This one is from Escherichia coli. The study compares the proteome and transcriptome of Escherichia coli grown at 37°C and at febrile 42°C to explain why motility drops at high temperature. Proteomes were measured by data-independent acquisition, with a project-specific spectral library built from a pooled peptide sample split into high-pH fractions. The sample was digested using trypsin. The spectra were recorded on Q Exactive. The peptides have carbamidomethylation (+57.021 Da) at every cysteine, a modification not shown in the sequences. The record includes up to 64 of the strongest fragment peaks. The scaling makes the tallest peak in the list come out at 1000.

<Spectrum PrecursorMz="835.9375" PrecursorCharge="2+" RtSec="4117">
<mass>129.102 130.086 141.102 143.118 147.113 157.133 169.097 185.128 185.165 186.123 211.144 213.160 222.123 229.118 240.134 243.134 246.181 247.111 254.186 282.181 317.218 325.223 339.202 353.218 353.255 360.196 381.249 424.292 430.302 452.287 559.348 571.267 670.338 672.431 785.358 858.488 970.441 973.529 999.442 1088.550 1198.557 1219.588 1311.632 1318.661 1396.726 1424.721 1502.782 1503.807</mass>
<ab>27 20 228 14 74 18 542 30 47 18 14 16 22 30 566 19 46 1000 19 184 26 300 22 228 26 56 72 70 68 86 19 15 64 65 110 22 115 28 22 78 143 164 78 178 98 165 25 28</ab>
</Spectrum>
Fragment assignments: y1 +K = 147.11; y2 +V = 246.18; y3 +A = 317.22; y4 +L = 430.30; y5 +E = 559.35; y6 +L = 672.43; y8 +AD = 858.49; y9 +D = 973.53; y10 +D = 1088.55; y11 +M = 1219.59; y12 +V = 1318.66; y14 +AI = 1502.78; b2 +AP = 169.10; b3 +A = 240.13; b4 +I = 353.22; b5 +V = 452.29; b10 = 999.44; y1-H2O = 129.10; y1-NH3 = 130.09; b3-H2O = 222.12; a2 = 141.10; a4 = 325.22; a5 = 424.29; internal-AI-CO = 157.13; internal-AI = 185.13; internal-IV-CO = 185.17; internal-IV = 213.16; internal-DL = 229.12; internal-LE = 243.13; internal-PAI = 282.18; internal-PAIV = 381.25
Peptide: APAIVMDDADLELAVK, confident
Formula: C73H123N17O25S; Precursor mass error: +0.5 ppm; Share of listed intensity explained: 63%; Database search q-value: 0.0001; Protein match: Lactaldehyde dehydrogenase (aldA, P25553); Residues whose order the peaks leave open: A1-P2, A9-D10